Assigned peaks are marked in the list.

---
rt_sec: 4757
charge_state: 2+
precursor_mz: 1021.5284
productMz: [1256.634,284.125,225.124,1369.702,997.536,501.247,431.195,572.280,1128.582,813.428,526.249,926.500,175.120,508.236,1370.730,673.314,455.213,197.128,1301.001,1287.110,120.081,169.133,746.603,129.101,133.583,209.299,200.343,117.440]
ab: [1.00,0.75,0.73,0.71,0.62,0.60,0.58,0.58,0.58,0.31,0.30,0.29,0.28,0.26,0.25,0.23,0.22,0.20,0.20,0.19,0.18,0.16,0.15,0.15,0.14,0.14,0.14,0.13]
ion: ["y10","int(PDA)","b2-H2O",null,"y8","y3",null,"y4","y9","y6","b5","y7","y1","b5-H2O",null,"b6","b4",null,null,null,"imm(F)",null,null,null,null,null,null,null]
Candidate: (+42.01)-LSPDAFIQMALQLAYYR - 85%
Elemental formula: C95H144N22O26S
Theoretical neutral mass: 2041.0343 Da
Precursor mass error: +3.9 ppm
Share of listed intensity explained: 69%
Bond coverage: 11 of 16
From protein: Carnitine O-acetyltransferase (CRAT, P43155)

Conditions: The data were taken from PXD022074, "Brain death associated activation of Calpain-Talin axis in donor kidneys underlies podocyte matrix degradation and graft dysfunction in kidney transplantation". The sample analysed here came from Homo sapiens. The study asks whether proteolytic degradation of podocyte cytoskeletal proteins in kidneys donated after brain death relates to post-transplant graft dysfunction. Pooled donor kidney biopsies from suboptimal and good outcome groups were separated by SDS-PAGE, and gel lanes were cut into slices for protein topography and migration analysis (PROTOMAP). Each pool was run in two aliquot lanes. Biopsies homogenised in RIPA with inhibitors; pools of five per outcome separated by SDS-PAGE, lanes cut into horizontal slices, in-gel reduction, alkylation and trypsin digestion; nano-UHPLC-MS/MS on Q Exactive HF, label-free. Conditions of this sample: run type: fraction series; material: kidney cortex biopsy, pooled; fraction: gel slice 11. The protease here was trypsin. The experiment used Q Exactive HF as its mass spectrometer.